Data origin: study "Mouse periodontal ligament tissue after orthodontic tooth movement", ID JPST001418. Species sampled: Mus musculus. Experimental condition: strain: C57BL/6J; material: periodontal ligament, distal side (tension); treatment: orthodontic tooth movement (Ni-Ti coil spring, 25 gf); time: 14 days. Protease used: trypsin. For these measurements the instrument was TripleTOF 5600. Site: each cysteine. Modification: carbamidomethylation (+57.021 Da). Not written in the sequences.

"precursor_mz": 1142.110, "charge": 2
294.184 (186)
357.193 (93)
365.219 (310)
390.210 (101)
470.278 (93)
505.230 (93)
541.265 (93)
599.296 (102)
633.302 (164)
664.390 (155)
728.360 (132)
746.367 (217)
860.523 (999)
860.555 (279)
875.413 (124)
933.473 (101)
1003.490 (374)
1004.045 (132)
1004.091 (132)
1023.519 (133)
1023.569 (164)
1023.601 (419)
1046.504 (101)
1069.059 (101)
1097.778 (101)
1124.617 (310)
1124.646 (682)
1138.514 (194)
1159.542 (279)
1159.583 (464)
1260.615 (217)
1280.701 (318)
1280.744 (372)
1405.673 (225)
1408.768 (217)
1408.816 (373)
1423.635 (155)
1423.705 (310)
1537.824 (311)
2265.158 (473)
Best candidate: FELQDLEQGVTYPVSLVAFK 0.98
Modifications: none
Calculated mass: 2282.1835 Da
Intensity explained: 56%
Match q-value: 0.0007
Source protein: Tenascin-N (Tnn, Q80Z71)
Residues: 1288-1307
Matched peaks:
mz,ion
294.184,y2
365.219,y3
664.390,y6
728.360,b6-H2O
746.367,b6
860.523,y8
875.413,b7
1003.490,b8
1004.045,y18++
1023.601,y9
1124.646,y10
1159.583,b10
1260.615,b11
1280.744,y12
1405.673,b12-H2O
1408.768,y13
1537.824,y14